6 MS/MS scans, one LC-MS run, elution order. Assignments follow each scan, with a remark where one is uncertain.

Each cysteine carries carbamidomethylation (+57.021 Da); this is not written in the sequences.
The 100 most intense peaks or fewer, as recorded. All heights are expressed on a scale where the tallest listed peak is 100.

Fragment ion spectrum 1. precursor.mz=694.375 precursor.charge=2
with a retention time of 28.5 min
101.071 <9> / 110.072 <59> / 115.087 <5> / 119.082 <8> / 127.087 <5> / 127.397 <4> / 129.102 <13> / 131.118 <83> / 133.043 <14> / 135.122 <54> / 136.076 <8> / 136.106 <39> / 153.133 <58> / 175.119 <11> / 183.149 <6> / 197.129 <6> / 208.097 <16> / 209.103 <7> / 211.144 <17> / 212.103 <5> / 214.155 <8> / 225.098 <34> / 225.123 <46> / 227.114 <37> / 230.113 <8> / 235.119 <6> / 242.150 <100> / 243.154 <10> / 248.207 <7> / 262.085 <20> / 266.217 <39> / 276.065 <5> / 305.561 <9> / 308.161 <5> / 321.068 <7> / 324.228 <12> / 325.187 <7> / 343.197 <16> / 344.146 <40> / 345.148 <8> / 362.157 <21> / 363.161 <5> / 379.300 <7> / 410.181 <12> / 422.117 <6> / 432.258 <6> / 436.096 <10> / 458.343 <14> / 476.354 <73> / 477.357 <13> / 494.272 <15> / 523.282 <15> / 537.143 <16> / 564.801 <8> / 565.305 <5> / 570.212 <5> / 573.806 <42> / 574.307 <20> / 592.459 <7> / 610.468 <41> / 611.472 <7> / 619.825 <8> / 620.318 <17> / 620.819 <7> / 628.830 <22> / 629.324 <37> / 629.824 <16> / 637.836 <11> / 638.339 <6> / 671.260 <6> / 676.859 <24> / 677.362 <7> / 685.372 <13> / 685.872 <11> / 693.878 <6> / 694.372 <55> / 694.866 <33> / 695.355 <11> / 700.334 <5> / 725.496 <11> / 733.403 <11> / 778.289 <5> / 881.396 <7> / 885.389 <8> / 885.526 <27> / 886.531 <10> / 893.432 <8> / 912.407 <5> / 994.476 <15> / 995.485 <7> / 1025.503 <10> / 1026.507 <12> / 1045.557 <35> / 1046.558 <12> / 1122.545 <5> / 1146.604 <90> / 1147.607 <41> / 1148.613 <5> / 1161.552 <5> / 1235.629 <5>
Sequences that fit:
- LQTCCDK(+6.02)PLLK(+6.02) (prob. 0.99)
Mods: a heavy SILAC label on K7 and a heavy SILAC label on K11
Observed mass: 1386.735 Da
Residues whose order the peaks leave open: none
Peak assignments: 153.133 y1 | 266.217 y2 | 379.300 y3 | 476.354 y4 | 610.468 y5 | 725.496 y6 | 885.526 y7 | 1045.557 y8 | 523.282 y8^2+ | 1146.604 y9 | 573.806 y9^2+ | 637.836 y10^2+ | 242.150 b2 | 343.197 b3 | 778.289 b6 | 912.407 b7 | 1122.545 b9 | 1235.629 b10 | 135.122 y1-H2O | 136.106 y1-NH3 | 248.207 y2-H2O | 458.343 y4-H2O | 564.801 y9-H2O^2+ | 628.830 y10-H2O^2+ | 629.324 y10-NH3^2+ | 225.123 b2-NH3 | 325.187 b3-H2O | 214.155 a2 | 685.372 prec-H2O^2+ | 694.372 prec^2+ | 183.149 internal PL-CO | 211.144 internal PL | 212.103 internal QT-H2O | 230.113 internal QT | 262.085 internal TC | 276.065 internal CD | 321.068 internal CC | 324.228 internal PLL | 410.181 internal CDK(+6.02) | 422.117 internal TCC | 436.096 internal CCD | 537.143 internal TCCD | 570.212 internal CCDK(+6.02) | 101.071 Q immonium | 133.043 C(cam) immonium | 243.154 b2 13C | 477.357 y4 13C | 565.305 y9-H2O^2+ 13C | 574.307 y9^2+ 13C | 611.472 y5 13C | 629.824 y10-NH3^2+ 13C | 638.339 y10^2+ 13C | 685.872 prec-H2O^2+ 13C | 886.531 y7 13C | 1046.558 y8 13C | 1147.607 y9 13C | 1148.613 y9 13C2

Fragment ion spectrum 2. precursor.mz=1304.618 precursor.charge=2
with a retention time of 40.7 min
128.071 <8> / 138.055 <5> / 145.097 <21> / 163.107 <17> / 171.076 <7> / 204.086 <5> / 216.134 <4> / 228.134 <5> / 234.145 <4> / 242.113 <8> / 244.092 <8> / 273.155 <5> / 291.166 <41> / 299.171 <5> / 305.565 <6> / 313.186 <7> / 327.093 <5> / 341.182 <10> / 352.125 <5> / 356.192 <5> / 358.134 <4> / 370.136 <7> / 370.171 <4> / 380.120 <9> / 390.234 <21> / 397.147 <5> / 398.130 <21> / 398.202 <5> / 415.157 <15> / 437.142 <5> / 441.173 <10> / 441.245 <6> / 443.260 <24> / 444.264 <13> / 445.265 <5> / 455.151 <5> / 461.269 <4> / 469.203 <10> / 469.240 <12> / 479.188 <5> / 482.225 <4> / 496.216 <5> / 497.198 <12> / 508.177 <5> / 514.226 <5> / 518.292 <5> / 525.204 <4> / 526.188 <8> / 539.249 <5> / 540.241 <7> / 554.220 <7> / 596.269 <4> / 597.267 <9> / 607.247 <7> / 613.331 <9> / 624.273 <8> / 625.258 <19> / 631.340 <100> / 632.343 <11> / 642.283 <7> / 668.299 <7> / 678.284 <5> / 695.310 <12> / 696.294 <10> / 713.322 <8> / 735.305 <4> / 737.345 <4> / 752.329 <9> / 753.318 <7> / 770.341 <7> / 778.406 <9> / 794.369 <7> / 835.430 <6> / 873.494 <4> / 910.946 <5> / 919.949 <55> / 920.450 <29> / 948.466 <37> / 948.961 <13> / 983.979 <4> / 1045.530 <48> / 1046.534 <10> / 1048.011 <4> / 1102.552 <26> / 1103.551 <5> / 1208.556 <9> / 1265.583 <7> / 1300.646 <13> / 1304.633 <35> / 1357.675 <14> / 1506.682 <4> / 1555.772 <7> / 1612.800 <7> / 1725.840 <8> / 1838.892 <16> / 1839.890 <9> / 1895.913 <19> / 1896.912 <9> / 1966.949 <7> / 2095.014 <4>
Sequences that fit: unknown
Observed mass: 2607.221 Da

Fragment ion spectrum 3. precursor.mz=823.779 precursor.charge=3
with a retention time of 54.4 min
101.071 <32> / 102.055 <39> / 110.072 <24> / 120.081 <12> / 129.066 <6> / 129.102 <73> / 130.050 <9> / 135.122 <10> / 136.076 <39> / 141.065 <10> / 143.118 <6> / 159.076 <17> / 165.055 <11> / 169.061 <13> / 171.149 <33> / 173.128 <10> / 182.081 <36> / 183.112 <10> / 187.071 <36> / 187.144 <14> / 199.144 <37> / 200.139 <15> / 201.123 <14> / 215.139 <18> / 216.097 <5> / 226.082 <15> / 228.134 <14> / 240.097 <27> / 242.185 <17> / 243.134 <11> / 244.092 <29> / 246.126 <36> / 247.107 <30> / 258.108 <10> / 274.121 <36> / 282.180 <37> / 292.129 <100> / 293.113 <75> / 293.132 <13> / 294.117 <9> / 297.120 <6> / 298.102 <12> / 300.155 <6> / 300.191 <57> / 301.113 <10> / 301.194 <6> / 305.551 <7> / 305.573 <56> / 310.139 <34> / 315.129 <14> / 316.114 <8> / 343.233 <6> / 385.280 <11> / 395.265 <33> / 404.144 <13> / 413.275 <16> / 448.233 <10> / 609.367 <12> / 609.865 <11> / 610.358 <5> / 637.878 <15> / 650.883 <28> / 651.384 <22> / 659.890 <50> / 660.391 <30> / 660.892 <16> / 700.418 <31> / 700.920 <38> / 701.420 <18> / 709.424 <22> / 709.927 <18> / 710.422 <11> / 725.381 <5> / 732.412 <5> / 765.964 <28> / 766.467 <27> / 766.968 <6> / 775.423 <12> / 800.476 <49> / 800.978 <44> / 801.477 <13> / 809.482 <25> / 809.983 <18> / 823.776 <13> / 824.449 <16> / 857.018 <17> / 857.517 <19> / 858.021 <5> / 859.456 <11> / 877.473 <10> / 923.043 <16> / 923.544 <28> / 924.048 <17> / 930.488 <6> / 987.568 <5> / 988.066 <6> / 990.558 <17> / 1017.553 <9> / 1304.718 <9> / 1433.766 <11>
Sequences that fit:
- VVTLKPTVLEHTVISLNEGEQY (prob. 0.99)
Mods: none
Observed mass: 2468.315 Da
Peptide ends: one end was not made by the enzyme
Residues whose order the peaks leave open: K5-H11, L16-N17, G19-E20
Peak assignments: 182.081 y1 | 310.139 y2 | 199.144 b2 | 300.191 b3 | 413.275 b4 | 609.367 b11^2+ | 659.890 b12^2+ | 709.424 b13^2+ | 765.964 b14^2+ | 809.482 b15^2+ | 923.043 b17^2+ | 987.568 b18^2+ | 292.129 y2-H2O | 293.113 y2-NH3 | 282.180 b3-H2O | 395.265 b4-H2O | 650.883 b12-H2O^2+ | 700.418 b13-H2O^2+ | 800.476 b15-H2O^2+ | 857.018 b16-H2O^2+ | 857.517 b16-NH3^2+ | 171.149 a2 | 385.280 a4 | 823.776 prec^3+ | 159.076 internal EG-CO | 169.061 internal EG-H2O | 173.128 internal VT-CO | 183.112 internal VT-H2O | 187.071 internal EG | 187.144 internal TL-CO | 200.139 internal LN-CO | 201.123 internal VT | 215.139 internal TL | 216.097 internal NE-CO | 226.082 internal NE-H2O | 228.134 internal LN | 240.097 internal EQ-H2O | 242.185 internal LK | 243.134 internal LE | 244.092 internal NE | 258.108 internal EQ | 297.120 internal GEQ-H2O | 298.102 internal EGE-H2O | 301.113 internal NEG | 315.129 internal GEQ | 316.114 internal EGE | 343.233 internal TLK | 101.071 Q immonium | 102.055 E immonium | 110.072 H immonium | 136.076 Y immonium | 293.132 y2-H2O 13C | 294.117 y2-NH3 13C | 301.194 b3 13C | 609.865 b11^2+ 13C | 651.384 b12-H2O^2+ 13C | 660.391 b12^2+ 13C | 660.892 b12^2+ 13C2 | 700.920 b13-H2O^2+ 13C | 701.420 b13-H2O^2+ 13C2 | 709.927 b13^2+ 13C | 710.422 b13^2+ 13C2 | 766.467 b14^2+ 13C | 766.968 b14^2+ 13C2 | 800.978 b15-H2O^2+ 13C | 801.477 b15-H2O^2+ 13C2 | 809.983 b15^2+ 13C | 858.021 b16-NH3^2+ 13C | 923.544 b17^2+ 13C | 924.048 b17^2+ 13C2 | 988.066 b18^2+ 13C

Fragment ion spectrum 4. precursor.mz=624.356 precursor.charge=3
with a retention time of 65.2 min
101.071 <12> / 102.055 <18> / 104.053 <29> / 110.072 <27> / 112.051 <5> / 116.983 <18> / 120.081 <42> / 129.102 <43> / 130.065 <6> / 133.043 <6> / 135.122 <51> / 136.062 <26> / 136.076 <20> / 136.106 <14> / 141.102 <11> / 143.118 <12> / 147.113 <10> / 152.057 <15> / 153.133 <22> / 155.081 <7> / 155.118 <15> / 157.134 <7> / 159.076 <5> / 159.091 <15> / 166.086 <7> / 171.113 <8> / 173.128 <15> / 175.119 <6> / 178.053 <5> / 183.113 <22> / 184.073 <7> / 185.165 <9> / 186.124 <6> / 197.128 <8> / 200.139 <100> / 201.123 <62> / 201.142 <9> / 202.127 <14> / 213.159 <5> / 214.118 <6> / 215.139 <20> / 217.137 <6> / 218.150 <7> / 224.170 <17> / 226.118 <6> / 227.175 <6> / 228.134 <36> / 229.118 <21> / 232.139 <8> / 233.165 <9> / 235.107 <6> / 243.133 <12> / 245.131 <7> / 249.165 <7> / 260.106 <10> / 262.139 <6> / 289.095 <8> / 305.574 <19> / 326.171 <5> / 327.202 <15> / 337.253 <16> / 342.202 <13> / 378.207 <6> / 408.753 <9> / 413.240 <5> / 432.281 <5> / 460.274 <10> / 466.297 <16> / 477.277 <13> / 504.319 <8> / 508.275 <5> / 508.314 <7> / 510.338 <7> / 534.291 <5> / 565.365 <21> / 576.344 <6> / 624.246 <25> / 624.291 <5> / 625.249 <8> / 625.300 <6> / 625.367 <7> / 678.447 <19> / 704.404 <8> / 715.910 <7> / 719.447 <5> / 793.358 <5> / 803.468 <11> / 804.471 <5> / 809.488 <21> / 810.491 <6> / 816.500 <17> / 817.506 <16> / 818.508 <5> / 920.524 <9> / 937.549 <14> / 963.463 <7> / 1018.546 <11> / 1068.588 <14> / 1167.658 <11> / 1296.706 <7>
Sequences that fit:
- NLVNK(+6.02)EVMQMLVELAK(+6.02) (prob. 0.99)
Mods: a heavy SILAC label on K5 and a heavy SILAC label on K16
Observed mass: 1870.046 Da
Residues whose order the peaks leave open: N1-L2
Peak assignments: 153.133 y1 | 224.170 y2 | 337.253 y3 | 466.297 y4 | 565.365 y5 | 678.447 y6 | 809.488 y7 | 937.549 y8 | 1068.588 y9 | 1167.658 y10 | 1296.706 y11 | 715.910 y12^2+ | 228.134 b2 | 327.202 b3 | 704.404 b6 | 803.468 b7 | 135.122 y1-H2O | 136.106 y1-NH3 | 920.524 y8-NH3 | 460.274 y8-H2O^2+ | 200.139 a2 | 342.202 internal LVE | 378.207 internal NK(+6.02)E | 413.240 internal VELA | 477.277 internal VNK(+6.02)E | 101.071 Q immonium | 102.055 E immonium | 104.053 M immonium | 201.142 a2 13C | 804.471 b7 13C | 810.491 y7 13C

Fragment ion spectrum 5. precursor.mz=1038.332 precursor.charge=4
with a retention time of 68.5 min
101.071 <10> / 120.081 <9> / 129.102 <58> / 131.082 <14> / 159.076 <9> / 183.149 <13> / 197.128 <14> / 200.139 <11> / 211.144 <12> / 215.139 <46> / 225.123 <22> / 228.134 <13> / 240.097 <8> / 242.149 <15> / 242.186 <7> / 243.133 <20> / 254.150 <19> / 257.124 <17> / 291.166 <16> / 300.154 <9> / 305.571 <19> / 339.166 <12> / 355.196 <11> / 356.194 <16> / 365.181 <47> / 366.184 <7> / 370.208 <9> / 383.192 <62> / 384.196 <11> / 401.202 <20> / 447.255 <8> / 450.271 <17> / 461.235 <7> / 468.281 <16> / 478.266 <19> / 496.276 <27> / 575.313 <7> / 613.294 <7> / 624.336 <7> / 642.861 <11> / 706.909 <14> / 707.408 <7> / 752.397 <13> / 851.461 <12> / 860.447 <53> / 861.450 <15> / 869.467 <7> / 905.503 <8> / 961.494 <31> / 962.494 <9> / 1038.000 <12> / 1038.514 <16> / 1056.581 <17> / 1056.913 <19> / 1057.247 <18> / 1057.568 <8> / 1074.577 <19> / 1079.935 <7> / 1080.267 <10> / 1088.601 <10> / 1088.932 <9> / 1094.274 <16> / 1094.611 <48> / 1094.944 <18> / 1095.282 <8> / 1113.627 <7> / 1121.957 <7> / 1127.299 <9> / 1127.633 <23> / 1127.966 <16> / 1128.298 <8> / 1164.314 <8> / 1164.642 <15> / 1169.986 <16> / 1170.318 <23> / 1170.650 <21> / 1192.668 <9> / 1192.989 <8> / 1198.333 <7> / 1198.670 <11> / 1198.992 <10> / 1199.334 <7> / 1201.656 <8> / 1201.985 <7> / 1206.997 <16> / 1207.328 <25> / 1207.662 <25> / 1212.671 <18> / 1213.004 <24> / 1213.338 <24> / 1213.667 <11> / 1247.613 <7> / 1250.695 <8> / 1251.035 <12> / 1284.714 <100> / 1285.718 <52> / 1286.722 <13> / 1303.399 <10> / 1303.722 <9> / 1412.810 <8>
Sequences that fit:
- ELGTIQQVISERVIQLNREELSSLKPILTPSTGAGVGSK with an M+2 precursor (prob. 0.85)
Mods: none
Observed mass: 4149.299 Da (M+2 peak)
Residues whose order the peaks leave open: E1-L2, I5-V8, I9-L24, P26-I27, P30-T32, G33-A34, G35-V36, G37-K39
Peak assignments: 291.166 y3 | 447.255 y5 | 575.313 y7 | 860.447 y10 | 961.494 y11 | 1074.577 y12 | 1284.714 y14 | 642.861 y14^2+ | 1412.810 y15 | 706.909 y15^2+ | 243.133 b2 | 300.154 b3 | 401.202 b4 | 869.467 b8 | 129.102 y1-H2O | 225.123 b2-H2O | 383.192 b4-H2O | 496.276 b5-H2O | 624.336 b6-H2O | 752.397 b7-H2O | 851.461 b8-H2O | 215.139 a2 | 131.082 internal GT-CO | 159.076 internal GT | 183.149 internal PI-CO | 200.139 internal QV-CO | 211.144 internal PI | 228.134 internal QV | 242.149 internal IQ | 242.186 internal LK | 257.124 internal QQ | 356.194 internal QQV | 370.208 internal IQQ | 101.071 Q immonium | 384.196 b4-H2O 13C | 707.408 y15^2+ 13C | 861.450 y10 13C | 962.494 y11 13C | 1285.718 y14 13C | 1286.722 y14 13C2

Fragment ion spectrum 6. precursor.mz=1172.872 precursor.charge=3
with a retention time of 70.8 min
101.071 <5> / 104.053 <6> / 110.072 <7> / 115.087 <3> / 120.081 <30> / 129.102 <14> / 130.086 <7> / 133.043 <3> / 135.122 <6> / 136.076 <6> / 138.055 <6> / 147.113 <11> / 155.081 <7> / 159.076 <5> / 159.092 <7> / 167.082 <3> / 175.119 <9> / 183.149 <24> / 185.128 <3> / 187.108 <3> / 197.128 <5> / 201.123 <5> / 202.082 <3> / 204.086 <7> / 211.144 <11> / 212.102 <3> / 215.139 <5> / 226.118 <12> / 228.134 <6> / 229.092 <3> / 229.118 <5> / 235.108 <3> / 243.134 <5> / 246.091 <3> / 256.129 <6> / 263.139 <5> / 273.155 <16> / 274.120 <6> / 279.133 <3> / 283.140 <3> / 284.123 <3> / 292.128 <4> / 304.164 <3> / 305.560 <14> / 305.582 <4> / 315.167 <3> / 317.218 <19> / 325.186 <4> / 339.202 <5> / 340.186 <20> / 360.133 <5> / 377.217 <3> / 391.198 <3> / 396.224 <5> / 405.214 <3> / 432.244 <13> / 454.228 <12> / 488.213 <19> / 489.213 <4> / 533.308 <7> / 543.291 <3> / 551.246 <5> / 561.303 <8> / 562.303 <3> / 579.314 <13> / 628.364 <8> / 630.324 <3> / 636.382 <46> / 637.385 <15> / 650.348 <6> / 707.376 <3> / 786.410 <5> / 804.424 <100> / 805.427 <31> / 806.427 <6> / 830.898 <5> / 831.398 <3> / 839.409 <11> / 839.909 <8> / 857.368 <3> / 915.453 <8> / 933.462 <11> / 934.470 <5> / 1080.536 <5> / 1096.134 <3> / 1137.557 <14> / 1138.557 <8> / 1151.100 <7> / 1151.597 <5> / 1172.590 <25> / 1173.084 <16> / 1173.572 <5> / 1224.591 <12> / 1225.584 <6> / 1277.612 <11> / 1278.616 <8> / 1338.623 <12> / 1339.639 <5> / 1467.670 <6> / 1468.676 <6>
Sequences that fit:
- GVFSGLRNMNCIEMGGN(+0.98)PLENSGFEPGAFDGLK with an M+1 precursor (prob. 0.30)
- GVFSGLRNMN(+0.98)CIEMGGNPLENSGFEPGAFDGLK with an M+1 precursor (prob. 0.30)
- GVFSGLRN(+0.98)MNCIEMGGNPLENSGFEPGAFDGLK with an M+1 precursor (prob. 0.30)
Observed mass: 3515.594 Da (M+1 peak)
Peak assignments (top candidate): 147.113 y1 | 317.218 y3 | 432.244 y4 | 579.314 y5 | 650.348 y6 | 707.376 y7 | 804.424 y8 | 933.462 y9 | 1080.536 y10 | 1137.557 y11 | 1224.591 y12 | 1338.623 y13 | 1467.670 y14 | 839.409 y16^2+ | 304.164 b3 | 391.198 b4 | 561.303 b6 | 130.086 y1-NH3 | 786.410 y8-H2O | 915.453 y9-H2O | 830.898 y16-NH3^2+ | 543.291 b6-H2O | 129.102 a2 | 533.308 a6 | 155.081 internal PG | 183.149 internal PL-CO | 202.082 internal NS | 211.144 internal PL | 215.139 internal IE-CO | 226.118 internal PGA | 235.108 internal FS | 243.134 internal IE | 246.091 internal NM | 274.120 internal CI | 284.123 internal EPG | 292.128 internal FSG | 340.186 internal PLE | 360.133 internal NMN | 405.214 internal FSGL | 454.228 internal PLEN | 488.213 internal PGAFD | 104.053 M immonium | 120.081 F immonium | 133.043 C(cam) immonium | 489.213 internal PGAFD 13C | 562.303 b6 13C | 805.427 y8 13C | 806.427 y8 13C2 | 831.398 y16-NH3^2+ 13C | 839.909 y16^2+ 13C | 934.470 y9 13C | 1138.557 y11 13C | 1468.676 y14 13C

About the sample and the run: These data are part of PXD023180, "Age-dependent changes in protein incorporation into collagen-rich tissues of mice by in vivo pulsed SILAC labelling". Material from Mus musculus was analysed. Bone/cartilage: DTT/IAA, 4 M GuHCl, trypsin; plasma and cryomilled skin: urea/SDS extraction, methanol/chloroform precipitation, trypsin; C18 SPE. Nano-LC (50 cm EASY-Spray, 60 min gradient) on Orbitrap Fusion Lumos or Q Exactive HF. Sample conditions: treatment: pulsed SILAC heavy lysine diet. Enzyme used for proteolysis: trypsin. Precursors were fragmented using HCD.